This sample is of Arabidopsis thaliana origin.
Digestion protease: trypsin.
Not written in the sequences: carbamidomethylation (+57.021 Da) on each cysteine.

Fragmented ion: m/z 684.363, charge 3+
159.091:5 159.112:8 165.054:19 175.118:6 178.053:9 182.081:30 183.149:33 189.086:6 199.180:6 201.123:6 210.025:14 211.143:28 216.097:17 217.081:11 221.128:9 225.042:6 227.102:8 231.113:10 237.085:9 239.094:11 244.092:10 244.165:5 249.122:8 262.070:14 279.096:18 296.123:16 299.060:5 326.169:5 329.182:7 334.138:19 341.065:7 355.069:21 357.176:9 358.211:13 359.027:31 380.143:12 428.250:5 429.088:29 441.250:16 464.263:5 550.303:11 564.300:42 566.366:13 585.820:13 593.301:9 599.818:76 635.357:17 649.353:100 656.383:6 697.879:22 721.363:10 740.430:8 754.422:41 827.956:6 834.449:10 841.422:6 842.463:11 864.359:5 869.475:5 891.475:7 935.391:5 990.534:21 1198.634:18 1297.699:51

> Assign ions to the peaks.
y1 at 182.08, y2 at 296.12, b3 at 244.09, b4 at 357.18, b6 at 593.30, b7 at 721.36, b8 at 834.45, b9 at 891.48, b10 at 990.53, b11^2 at 564.30, b12 at 1198.63, b12^2 at 599.82, b13 at 1297.70, b13^2 at 649.35, b14^2 at 697.88, b15^2 at 754.42, b16^2 at 827.96, y2-17 at 279.10, y3-17 at 380.14, b17-18^2 at 869.48, a3 at 216.10, a4 at 329.18, int. PI-28 at 183.15, int. PI at 211.14, int. FT-28 at 221.13, int. FT-18 at 231.11, int. FT at 249.12, int. PIF at 358.21

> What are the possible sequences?
AGDLVHQIGVHAVPIFTNY [high]

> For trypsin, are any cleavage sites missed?
Missed sites: 0.